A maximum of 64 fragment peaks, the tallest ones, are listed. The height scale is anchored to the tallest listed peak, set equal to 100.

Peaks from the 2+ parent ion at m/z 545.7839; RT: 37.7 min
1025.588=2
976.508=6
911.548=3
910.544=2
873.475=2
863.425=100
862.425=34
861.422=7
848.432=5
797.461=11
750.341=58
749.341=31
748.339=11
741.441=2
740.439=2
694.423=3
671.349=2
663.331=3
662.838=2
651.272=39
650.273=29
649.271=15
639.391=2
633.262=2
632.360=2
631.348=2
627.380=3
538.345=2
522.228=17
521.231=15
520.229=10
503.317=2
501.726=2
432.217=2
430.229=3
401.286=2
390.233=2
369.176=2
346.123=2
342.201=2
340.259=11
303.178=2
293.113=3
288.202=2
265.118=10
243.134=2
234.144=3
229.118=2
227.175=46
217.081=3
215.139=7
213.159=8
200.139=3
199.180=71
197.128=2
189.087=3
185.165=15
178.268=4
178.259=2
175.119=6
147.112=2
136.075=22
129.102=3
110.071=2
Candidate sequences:
1) ELSEELGVSK (90%)
Error: -1.9 ppm
Intensity explained: 4%
Bonds covered: 6 of 9
Observed mass: 1089.553 Da
Residues whose order the peaks leave open: E1-L2, S3-E4, G7-V8
Labelled peaks:
m/z 147.112: y1
m/z 234.144: y2
m/z 390.233: y4
m/z 503.317: y5
m/z 632.360: y6
m/z 848.432: y8
m/z 243.134: b2
m/z 129.102: y1-H2O
m/z 215.139: a2
Likely co-fragmented peptide: YEDSNNLGTTHLLR/3 at m/z 544.94, with y1 175.119, y2 288.202, b2 293.113, y3 401.286, y4 538.345, y5 639.391, y6 740.439, y7 797.461, y8 910.544

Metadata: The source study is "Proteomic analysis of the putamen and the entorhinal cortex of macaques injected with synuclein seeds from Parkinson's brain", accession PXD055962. Sample conditions: organism: Papio (baboon). Proteins were proteolysed with trypsin. Fragment spectra were generated by HCD and measured on Orbitrap Fusion Lumos.